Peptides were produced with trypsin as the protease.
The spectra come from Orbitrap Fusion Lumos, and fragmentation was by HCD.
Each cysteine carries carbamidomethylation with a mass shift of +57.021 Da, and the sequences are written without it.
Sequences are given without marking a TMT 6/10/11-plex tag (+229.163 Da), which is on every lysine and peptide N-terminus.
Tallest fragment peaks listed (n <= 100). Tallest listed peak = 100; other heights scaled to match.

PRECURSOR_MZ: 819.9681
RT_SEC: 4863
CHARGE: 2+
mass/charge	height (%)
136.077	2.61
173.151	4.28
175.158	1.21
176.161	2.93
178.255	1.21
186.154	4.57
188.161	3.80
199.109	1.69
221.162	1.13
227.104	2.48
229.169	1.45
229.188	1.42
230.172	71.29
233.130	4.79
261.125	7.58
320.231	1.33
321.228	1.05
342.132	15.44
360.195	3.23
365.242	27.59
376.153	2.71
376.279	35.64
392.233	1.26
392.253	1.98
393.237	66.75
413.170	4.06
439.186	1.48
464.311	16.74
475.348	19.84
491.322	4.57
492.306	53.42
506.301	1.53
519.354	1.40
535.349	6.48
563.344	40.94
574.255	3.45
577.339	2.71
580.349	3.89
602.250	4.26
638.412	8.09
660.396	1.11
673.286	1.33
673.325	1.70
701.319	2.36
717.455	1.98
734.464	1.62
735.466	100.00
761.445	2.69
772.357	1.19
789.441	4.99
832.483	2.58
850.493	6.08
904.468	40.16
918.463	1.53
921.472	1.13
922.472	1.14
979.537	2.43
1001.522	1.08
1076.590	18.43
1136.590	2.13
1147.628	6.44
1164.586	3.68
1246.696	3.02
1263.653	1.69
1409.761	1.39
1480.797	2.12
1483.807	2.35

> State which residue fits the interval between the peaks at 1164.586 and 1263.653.
The residue mass of valine (V) is 99.068, which matches the gap of 99.067.

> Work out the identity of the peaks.
376.279 y1, 475.348 y2, 638.412 y3, 735.466 y4, 850.493 y5, 979.537 y6, 1076.590 y7, 1147.628 y8, 1246.696 y9, 393.237 b1, 492.306 b2, 563.344 b3, 660.396 b4, 789.441 b5, 904.468 b6, 1001.522 b7, 1164.586 b8, 1263.653 b9, 717.455 y4-H2O, 832.483 y5-H2O, 365.242 a1, 464.311 a2, 535.349 a3, 761.445 a5, 1136.590 a8, 199.109 int PE-CO, 227.104 int PE, 233.130 int PY-CO, 261.125 int PY, 342.132 int PED, 360.195 int PYV, 376.153 int DPY, 413.170 int APED, 439.186 int PEDP, 602.250 int PEDPY, 701.319 int PEDPYV, 136.077 imm(Y), 230.172 intact tag

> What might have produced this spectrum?
YVAPEDPYVK
Conf.: 0.99
Not ruled out: nothing close

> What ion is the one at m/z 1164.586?
Peak m/z 1164.586 -> b8: the first 8 residues (YVAPEDPY), charge 1+.

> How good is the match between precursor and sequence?
Using the theoretical m/z of 819.9608, one obtains an error of +8.9 ppm.